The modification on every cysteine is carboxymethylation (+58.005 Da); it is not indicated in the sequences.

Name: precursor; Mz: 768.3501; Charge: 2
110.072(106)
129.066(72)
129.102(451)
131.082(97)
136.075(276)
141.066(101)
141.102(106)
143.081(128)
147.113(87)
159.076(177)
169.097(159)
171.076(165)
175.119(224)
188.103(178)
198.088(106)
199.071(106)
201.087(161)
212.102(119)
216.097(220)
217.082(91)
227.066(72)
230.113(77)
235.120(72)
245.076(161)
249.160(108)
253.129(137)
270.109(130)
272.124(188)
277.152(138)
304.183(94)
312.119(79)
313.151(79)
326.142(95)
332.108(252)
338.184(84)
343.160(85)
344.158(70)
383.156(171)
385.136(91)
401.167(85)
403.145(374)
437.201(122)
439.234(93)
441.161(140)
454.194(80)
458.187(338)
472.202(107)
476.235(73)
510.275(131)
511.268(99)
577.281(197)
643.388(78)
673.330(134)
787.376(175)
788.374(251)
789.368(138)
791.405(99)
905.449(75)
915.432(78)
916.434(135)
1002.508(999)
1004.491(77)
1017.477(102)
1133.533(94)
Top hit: ASEDMPNTLTEAEK
Reliability: secure
Alternative assignments: none in contention
Modifications: none
Molecular formula: C62H102N16O27S
Bond coverage: 8 of 13
Measured neutral mass: 1534.686 Da
Cleavage: one end was not made by the enzyme
Order taken from the database: A1-S2, E3-D4, T8-L9, E11-E13
Fragment assignments: y1 (147.113); y4 (476.235); y5 (577.281); y7 (791.405); y8 (905.449); y9 (1002.508); y10 (1133.533); b2 (159.076); b4 (403.145); y1-H2O (129.102); y6-NH3 (673.330); b2-H2O (141.066); b3-H2O (270.109); b4-H2O (385.136); a2 (131.082); internal PNT (313.151); internal SED (332.108)

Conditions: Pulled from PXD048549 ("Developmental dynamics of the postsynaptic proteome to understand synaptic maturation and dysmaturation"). The study covers Callithrix jacchus and Mus musculus. Conditions of this sample: health: normal; time: adult; extract: postsynaptic density fraction. enzyme=trypsin. MS/MS on Q Exactive HF-X, fragmentation by HCD.